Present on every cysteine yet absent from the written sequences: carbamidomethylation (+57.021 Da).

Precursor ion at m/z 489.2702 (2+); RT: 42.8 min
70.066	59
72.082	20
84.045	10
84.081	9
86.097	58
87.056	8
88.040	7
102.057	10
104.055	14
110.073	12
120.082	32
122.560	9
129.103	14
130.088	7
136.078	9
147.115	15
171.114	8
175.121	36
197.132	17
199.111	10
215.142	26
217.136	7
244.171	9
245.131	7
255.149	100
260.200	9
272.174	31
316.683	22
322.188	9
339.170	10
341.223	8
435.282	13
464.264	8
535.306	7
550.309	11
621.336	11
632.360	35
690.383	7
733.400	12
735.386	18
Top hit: FPTPAAAFR
Estimated probability: 0.99
Next best: -
PTMs: none
Calculated mass: 976.5131 Da
Share of listed intensity explained: 32%
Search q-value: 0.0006
Source protein: NFU1 iron-sulfur cluster scaffold homolog, mitochondrial (NFU1, Q9UMS0)
Neutral mass: 976.526 Da
Peaks accounted for:
70.066	59 = immonium P
72.082	20 = ?
84.045	10 = ?
84.081	9 = ?
86.097	58 = ?
87.056	8 = ?
88.040	7 = ?
102.057	10 = ?
104.055	14 = ?
110.073	12 = ?
120.082	32 = immonium F
122.560	9 = ?
129.103	14 = ?
130.088	7 = ?
136.078	9 = ?
147.115	15 = ?
171.114	8 = ?
175.121	36 = y1
197.132	17 = ?
199.111	10 = ?
215.142	26 = ?
217.136	7 = a2
244.171	9 = ?
245.131	7 = b2
255.149	100 = ?
260.200	9 = ?
272.174	31 = ?
316.683	22 = y6++
322.188	9 = y2
339.170	10 = ?
341.223	8 = ?
435.282	13 = ?
464.264	8 = y4
535.306	7 = y5
550.309	11 = ?
621.336	11 = ?
632.360	35 = y6
690.383	7 = ?
733.400	12 = y7
735.386	18 = ?

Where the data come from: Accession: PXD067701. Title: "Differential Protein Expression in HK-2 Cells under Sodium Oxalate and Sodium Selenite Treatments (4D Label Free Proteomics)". Source organism: Homo sapiens. The sample: strain: HK-2; material: cells. The digest was prepared with trypsin. Instrument used: Q Exactive. Fragmentation used: HCD.